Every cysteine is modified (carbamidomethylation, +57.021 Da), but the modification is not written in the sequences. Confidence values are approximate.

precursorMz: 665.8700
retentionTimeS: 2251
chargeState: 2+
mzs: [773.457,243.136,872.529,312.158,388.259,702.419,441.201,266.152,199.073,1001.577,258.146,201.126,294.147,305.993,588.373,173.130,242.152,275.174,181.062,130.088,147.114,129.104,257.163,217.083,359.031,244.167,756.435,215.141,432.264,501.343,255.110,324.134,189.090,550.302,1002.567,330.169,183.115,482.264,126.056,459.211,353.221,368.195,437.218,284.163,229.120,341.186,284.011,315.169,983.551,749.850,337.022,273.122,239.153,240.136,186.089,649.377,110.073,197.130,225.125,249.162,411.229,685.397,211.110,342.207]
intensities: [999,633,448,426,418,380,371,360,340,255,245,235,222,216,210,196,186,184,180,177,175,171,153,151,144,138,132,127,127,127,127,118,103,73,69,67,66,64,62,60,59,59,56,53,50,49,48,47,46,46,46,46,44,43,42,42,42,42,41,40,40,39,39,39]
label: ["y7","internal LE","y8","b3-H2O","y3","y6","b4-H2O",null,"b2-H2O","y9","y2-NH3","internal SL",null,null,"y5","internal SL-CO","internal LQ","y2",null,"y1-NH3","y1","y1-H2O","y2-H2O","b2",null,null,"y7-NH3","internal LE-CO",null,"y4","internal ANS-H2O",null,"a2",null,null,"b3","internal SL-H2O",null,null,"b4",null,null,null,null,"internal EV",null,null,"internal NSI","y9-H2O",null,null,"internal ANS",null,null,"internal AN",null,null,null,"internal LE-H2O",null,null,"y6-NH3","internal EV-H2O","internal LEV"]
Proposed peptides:
1) ESLEVANSILQK, probability 99%
PTMs: none | Mass error: +8.6 ppm | Share of listed intensity explained: 75% | Source protein: Cytosolic 5'-nucleotidase 3A (NT5C3A, Q9H0P0) | Taxon: Homo sapiens | Precursor neutral mass: 1329.725 Da | Stretches of unproven order: E1-S2

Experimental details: Derived from Homo sapiens. The spectra were recorded with HCD fragmentation.